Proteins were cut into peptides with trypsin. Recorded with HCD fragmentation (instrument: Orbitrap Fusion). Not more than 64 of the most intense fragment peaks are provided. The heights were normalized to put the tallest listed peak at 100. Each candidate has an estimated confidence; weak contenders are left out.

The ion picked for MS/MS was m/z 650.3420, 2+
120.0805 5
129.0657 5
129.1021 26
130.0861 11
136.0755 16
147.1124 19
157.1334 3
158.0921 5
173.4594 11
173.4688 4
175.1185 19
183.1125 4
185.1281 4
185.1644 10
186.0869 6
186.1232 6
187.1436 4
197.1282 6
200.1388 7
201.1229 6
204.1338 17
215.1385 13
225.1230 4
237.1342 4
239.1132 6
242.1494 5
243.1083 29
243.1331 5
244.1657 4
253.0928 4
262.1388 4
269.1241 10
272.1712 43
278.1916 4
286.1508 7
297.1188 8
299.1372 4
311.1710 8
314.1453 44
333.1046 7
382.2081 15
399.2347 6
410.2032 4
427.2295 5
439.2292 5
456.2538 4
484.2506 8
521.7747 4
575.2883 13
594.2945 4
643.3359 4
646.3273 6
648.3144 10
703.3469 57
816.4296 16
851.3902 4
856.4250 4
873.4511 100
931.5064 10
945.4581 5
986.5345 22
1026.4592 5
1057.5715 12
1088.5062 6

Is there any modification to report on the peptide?
No modifications to list.

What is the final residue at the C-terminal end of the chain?
The residue is arginine (R).

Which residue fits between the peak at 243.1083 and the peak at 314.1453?
The spacing of 71.0370 matches alanine (A), whose residue mass is 71.0371.

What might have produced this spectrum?
GGQAIGIGAGQQSR (near certain, 99%)

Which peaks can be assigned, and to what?
129.0657  internal GA
157.1334  internal AI-28
158.0921  y1-17
175.1185  y1
185.1281  internal AI
186.0869  internal GQ
242.1494  internal AIG
243.1083  b3
286.1508  a4
297.1188  b4-17
314.1453  b4
399.2347  a5
410.2032  b5-17
427.2295  b5
456.2538  a6
484.2506  b6
575.2883  y5
646.3273  y6
703.3469  y7
816.4296  y8
856.4250  y9-17
873.4511  y9
986.5345  y10
1057.5715  y11

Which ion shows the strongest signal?
That's y9 at m/z 873.4511, in other words the last 9 residues (GIGAGQQSR), charge 1+.

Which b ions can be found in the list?
b3, b4, b5 and b6.

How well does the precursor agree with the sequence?
Theory gives m/z 650.3418; the error is then +0.3 ppm.